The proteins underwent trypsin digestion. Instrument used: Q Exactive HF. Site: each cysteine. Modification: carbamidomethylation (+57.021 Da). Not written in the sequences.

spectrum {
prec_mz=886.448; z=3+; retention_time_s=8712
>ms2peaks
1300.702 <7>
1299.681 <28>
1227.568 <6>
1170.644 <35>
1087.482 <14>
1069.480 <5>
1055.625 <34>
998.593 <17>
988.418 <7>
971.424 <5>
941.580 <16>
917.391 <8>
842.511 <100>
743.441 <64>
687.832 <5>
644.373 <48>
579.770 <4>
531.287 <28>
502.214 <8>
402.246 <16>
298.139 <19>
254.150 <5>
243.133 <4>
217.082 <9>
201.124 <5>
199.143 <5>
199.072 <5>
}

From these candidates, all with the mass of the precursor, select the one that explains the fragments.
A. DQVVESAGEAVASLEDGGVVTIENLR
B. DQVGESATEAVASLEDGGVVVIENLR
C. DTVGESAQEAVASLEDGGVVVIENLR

Option: C; peptide: DTVGESAQEAVASLEDGGVVVIENLR.

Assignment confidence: 99%
Ions assigned:
842.51,y7
743.44,y6
644.37,y5
1170.64,y11
1055.63,y10
531.29,y4
1299.68,y12
298.14,b3-H2O
998.59,y9
402.25,y3
941.58,y8
1087.48,b11
217.08,b2
917.39,b9
502.21,b5
988.42,b10
1227.57,b13-H2O
1069.48,b11-H2O
199.14,int(VV)
201.12,int(TV)
199.07,b2-H2O
243.13,int(LE)